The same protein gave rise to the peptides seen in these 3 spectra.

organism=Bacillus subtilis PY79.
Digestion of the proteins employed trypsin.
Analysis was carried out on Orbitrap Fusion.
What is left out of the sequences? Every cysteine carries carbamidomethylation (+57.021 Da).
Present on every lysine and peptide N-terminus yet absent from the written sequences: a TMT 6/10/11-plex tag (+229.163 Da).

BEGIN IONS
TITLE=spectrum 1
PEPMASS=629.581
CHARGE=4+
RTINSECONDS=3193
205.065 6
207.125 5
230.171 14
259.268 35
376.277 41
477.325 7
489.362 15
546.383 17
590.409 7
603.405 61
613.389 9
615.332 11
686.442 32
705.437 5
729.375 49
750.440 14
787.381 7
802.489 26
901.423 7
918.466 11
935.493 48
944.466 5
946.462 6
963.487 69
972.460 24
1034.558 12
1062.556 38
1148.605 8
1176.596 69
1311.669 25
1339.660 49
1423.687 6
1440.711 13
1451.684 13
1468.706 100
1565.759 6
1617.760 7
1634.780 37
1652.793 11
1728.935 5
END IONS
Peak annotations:
376.277,y1+ +K
489.362,y2+ +L
546.383,y3+ +G
603.405,y4+ +G
750.440,y5+ +M[Oxidation]
615.332,b4+
729.375,b5+ +N
963.487,b7+ +PH
1062.556,b8+ +V
1176.596,b9+ +N
1339.660,b10+ +Y
1468.706,b11+ +E
1565.759,b12+ +P
1652.793,b13+ +S
686.442,y5-CH4SO+
946.462,b7-NH3+
1451.684,b11-NH3+
1634.780,b13-H2O+
935.493,a7+
1034.558,a8+
1148.605,a9+
1311.669,a10+
1440.711,a11+
205.065,int M[Oxidation]G
230.171,intact tag
Sequences that fit:
* AEGQNPHVNYEPSIM[Oxidation]GGLK [99%]

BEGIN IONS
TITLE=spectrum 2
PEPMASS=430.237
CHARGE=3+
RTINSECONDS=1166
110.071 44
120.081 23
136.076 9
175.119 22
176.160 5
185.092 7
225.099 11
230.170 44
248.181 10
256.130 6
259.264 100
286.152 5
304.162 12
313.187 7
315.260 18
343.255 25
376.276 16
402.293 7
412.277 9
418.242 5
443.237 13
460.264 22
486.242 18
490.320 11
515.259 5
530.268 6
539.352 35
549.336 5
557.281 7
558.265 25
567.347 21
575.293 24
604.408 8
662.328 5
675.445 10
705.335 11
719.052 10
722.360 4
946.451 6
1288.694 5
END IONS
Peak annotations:
175.119,y1+ +R
304.162,y2+ +E
460.264,y3+ +R
575.293,y4+ +D
722.360,y5+ +F
946.451,y7+ +SH
343.255,b1+ +I
567.347,b3+ +SH
286.152,y2-H2O+
443.237,y3-NH3+
557.281,y4-H2O+
558.265,y4-NH3+
705.335,y5-NH3+
412.277,b2-H2O+
549.336,b3-H2O+
315.260,a1+
402.293,a2+
539.352,a3+
1288.694,p+
225.099,int SH
110.071,immonium H
120.081,immonium F
230.170,intact tag
Sequences that fit:
* ISHFDRER [99%]

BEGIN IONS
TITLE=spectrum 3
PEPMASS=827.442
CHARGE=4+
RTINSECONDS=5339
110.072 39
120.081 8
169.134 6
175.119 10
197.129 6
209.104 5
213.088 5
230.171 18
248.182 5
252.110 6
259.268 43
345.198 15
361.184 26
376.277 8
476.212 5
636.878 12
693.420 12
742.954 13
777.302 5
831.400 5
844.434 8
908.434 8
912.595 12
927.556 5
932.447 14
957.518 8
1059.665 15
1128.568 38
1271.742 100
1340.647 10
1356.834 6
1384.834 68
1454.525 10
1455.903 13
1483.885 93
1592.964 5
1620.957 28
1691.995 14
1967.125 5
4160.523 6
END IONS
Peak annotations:
175.119,y1+ +R
361.184,y3+ +GE
476.212,y4+ +D
831.400,y7+ +NIQ
932.447,y8+ +T
1128.568,y10+ +PV
1340.647,y12+ +PD
345.198,b1+ +D
912.595,b4+ +PLK
1059.665,b5+ +F
1271.742,b7+ +PD
1384.834,b8+ +L
1483.885,b9+ +V
1620.957,b10+ +H
1691.995,b11+ +A
1967.125,b13+ +FQ
1356.834,a8+
1455.903,a9+
1592.964,a10+
169.134,int PV-CO
197.129,int PV
209.104,int HA
213.088,int PD
927.556,int PLKFPD
110.072,immonium H
120.081,immonium F
230.171,intact tag
Sequences that fit:
* DPLKFPDLVHAFQPDPVTNIQDGER [99%]

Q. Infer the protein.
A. Catalase X (katX, P94377).

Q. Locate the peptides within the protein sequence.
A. ISHFDRER (69-76), DPLKFPDLVHAFQPDPVTNIQDGER (170-194), AEGQNPHVNYEPSIMGGLK (411-429).

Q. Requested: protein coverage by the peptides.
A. Residues covered: 52; residues in the protein: 547; coverage: 10%.